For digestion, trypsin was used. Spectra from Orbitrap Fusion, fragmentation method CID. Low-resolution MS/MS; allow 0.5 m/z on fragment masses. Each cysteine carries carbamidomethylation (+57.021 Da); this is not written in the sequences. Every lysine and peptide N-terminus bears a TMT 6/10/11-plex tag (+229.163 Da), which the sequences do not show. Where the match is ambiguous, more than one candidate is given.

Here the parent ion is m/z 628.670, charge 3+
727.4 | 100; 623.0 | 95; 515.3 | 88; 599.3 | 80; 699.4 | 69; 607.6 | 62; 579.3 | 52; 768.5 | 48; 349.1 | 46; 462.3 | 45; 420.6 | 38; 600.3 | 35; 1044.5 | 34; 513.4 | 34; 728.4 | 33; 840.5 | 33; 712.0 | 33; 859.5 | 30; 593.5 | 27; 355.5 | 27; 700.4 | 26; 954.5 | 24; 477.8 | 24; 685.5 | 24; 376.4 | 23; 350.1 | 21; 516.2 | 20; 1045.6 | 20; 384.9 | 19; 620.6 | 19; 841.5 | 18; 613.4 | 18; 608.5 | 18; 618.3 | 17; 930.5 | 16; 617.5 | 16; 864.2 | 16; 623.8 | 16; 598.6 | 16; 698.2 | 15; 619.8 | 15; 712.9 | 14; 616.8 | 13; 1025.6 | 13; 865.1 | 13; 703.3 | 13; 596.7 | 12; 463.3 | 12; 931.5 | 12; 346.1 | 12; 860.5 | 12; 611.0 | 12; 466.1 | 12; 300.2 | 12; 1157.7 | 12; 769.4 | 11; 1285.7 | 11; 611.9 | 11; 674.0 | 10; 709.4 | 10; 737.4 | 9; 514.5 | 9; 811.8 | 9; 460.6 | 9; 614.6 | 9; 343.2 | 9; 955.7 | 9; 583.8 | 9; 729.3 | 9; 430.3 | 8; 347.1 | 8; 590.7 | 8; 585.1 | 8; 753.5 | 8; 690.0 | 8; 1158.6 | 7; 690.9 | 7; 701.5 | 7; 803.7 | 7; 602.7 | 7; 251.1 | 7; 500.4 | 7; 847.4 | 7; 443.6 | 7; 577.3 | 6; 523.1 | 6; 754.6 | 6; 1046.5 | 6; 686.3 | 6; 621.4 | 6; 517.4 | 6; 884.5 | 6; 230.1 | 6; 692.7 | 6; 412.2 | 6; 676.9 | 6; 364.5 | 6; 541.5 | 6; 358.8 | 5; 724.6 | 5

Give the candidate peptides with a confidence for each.
IGDLACANIQHLSSR
Estimated probability: 0.99

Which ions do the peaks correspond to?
{"y3 +SSR": 349.1, "y4 +L": 462.3, "y5 +H": 599.3, "y5^2": 300.2, "y6 +Q": 727.4, "y7 +I": 840.5, "y7^2": 420.6, "y8 +N": 954.5, "y8^2": 477.8, "y9 +A": 1025.6, "y9^2": 513.4, "y10^2 +C": 593.5, "y12^2 +LA": 685.5, "b1 +I": 343.2, "b3 +GD": 515.3, "b5 +LA": 699.4, "b6 +C": 859.5, "b7 +A": 930.5, "b7^2": 466.1, "b8 +N": 1044.5, "b9 +I": 1157.7, "b9^2": 579.3, "b10 +Q": 1285.7, "b11^2 +H": 712.0, "b12^2 +L": 768.5, "b13^2 +S": 811.8, "precursor-H2O^3": 623.0, "y4 M+1": 463.3, "b3 M+1": 516.2, "y5 M+1": 600.3, "b5 M+1": 700.4, "y6 M+1": 728.4, "b6 M+1": 860.5, "b7 M+1": 931.5, "y8 M+1": 955.7, "b8 M+1": 1045.6, "b9 M+1": 1158.6}

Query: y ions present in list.
y3, y4, y5, y6, y7, y8, y9, y10 and y12.